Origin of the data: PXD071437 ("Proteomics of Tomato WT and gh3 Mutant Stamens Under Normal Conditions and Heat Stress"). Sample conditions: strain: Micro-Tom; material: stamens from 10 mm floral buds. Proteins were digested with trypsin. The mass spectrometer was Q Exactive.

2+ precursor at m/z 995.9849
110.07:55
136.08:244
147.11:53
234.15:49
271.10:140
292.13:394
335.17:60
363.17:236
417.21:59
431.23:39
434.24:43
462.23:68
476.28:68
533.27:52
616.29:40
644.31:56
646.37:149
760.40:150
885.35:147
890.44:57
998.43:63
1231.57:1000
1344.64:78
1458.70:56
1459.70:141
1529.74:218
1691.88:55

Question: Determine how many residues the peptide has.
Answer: Peptide length = 19 residues.

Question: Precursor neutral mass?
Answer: Evaluating 2 × (m/z − 1.00728) gives 1989.955 Da.

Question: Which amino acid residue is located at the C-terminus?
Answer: K, lysine.

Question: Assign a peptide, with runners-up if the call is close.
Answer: AGYAVANLPEDDEGLEISK, almost certain, 99%

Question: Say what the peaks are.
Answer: immonium Y (136.08), y1 (147.11), y2 (234.15), b3 (292.13), a4 (335.17), b4 (363.17), a5 (434.24), b5 (462.23), y4 (476.28), b6 (533.27), y11(2+) (616.29), y6 (646.37), b8 (760.40), y8 (890.44), y11 (1231.57), y12 (1344.64), y13 (1458.70), y14 (1529.74)

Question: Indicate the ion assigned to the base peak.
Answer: The peak at m/z 1231.57 is assigned to y11, which represents the last 11 residues (PEDDEGLEISK), charge 1+.